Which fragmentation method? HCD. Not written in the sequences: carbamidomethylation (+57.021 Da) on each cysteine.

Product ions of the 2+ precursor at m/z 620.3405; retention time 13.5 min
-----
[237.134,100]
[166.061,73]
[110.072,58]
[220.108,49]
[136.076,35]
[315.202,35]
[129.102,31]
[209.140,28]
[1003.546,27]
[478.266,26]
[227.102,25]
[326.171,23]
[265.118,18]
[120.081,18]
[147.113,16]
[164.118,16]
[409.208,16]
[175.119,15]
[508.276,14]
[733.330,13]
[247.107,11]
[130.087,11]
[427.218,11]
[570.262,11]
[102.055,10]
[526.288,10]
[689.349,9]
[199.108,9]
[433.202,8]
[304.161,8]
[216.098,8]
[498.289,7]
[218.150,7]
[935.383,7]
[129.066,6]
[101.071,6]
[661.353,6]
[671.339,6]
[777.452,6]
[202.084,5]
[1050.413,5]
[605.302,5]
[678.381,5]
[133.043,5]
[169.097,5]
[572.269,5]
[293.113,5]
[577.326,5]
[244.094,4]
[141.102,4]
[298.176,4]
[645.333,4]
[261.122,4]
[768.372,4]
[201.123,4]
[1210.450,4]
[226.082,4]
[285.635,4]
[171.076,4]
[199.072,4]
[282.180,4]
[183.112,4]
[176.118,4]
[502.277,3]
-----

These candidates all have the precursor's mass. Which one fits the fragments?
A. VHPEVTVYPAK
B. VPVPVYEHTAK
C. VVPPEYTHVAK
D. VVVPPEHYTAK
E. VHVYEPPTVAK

A: VHPEVTVYPAK.

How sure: very strong
Fragment matches:
imm. E: 102.06
imm. H: 110.07
y1-18: 129.10
y1-17: 130.09
imm. Y: 136.08
PA-28 internal: 141.10
y1: 147.11
PA internal: 169.10
PE-28 internal: 199.11
y2-17: 201.12
a2: 209.14
y2: 218.15
PE internal: 227.10
b2: 237.13
YP internal: 261.12
y3-17: 298.18
y3: 315.20
PEV internal: 326.17
PEVT internal: 427.22
y4: 478.27
y9^2: 502.28
PEVTV internal: 526.29
b6-18: 645.33
y6-17: 661.35
y6: 678.38
PEVTVY internal: 689.35
y7: 777.45
y9: 1003.55